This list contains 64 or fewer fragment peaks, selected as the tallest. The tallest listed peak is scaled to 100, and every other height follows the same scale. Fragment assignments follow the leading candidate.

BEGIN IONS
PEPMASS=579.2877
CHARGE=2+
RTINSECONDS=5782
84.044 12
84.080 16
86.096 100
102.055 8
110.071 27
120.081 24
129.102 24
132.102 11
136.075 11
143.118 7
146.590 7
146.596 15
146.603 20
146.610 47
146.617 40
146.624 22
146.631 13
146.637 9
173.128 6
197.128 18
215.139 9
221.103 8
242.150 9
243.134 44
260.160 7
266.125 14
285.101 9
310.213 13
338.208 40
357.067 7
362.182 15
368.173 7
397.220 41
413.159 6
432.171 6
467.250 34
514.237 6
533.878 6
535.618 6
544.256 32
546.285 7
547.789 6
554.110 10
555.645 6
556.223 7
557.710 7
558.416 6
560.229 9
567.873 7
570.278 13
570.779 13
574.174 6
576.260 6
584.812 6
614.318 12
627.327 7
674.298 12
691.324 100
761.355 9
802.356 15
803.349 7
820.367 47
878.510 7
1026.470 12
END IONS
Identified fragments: 132.10 is y1 | 260.16 is y2 | 397.22 is y3 | 544.26 is y4 | 691.32 is y5 | 820.37 is y6 | 338.21 is b3 | 467.25 is b4 | 614.32 is b5 | 761.36 is b6 | 1026.47 is b8 | 242.15 is y2-H2O | 243.13 is y2-NH3 | 627.33 is y5-CH4SO | 674.30 is y5-NH3 | 802.36 is y6-H2O | 84.04 is a1 | 197.13 is a2 | 310.21 is a3 | 570.28 is prec-H2O++ | 570.78 is prec-NH3++ | 266.13 is int. HQ | 285.10 is int. M[+15.9949]H | 413.16 is int. M[+15.9949]HQ | 432.17 is int. FM[+15.9949]H | 560.23 is int. FM[+15.9949]HQ | 86.10 is imm(L/I) | 102.06 is imm(E) | 110.07 is imm(H) | 120.08 is imm(F)
Putative IDs: {"[-17.0265]-QLLEFM[+15.9949]HQL": 0.99}
Modified residues: cyclisation to pyroglutamate on the N-terminus and oxidation on M6; Share of listed intensity explained: 64%; Backbone bonds with an ion: 6 of 8

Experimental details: Biological source: Homo sapiens. Experimental condition: run type: fraction series; strain: SK-N-MC expressing HLA-A*02:01; material: cells; health: Ewing sarcoma; treatment: interferon gamma; dose: 100 IU/mL; time: 24 h; extract: HLA class I peptides (bb7.2 immunoprecipitation); fraction: 4. These peptides were analyzed without prior protease digestion. Mass spectrometer Orbitrap Fusion, fragmentation HCD.